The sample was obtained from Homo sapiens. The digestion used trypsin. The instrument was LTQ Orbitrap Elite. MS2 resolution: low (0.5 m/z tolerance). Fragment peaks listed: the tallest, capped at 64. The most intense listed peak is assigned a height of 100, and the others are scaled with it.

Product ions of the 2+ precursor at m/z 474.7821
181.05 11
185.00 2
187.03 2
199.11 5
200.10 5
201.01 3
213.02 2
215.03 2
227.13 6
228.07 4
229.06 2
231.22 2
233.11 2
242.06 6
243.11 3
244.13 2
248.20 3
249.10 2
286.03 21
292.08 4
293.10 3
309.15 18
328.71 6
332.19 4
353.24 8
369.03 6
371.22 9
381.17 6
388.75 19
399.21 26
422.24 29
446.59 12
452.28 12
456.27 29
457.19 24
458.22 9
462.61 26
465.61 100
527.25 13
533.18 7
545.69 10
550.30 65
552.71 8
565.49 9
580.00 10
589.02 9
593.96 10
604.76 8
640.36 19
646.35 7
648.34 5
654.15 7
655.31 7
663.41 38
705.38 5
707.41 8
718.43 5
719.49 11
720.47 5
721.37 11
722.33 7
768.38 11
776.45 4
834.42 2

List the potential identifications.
{"GDIIQLQR(+6.02)": "near certain, 99%"}

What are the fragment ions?
m/z 465.61: parent-18(2+)
m/z 550.30: y4
m/z 663.41: y5
m/z 422.24: y3
m/z 399.21: b4
m/z 286.03: b3
m/z 640.36: b6
m/z 388.75: y6(2+)
m/z 309.15: y2
m/z 527.25: b5
m/z 768.38: b7
m/z 181.05: y1
m/z 371.22: a4
m/z 533.18: y4-17
m/z 646.35: y5-17
m/z 381.17: b4-18
m/z 332.19: y5(2+)
m/z 292.08: y2-17
m/z 776.45: y6

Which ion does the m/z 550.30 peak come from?
The peak at m/z 550.30 comes from y4, that is, the last 4 residues (QLQR), charge 1+.

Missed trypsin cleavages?
None present.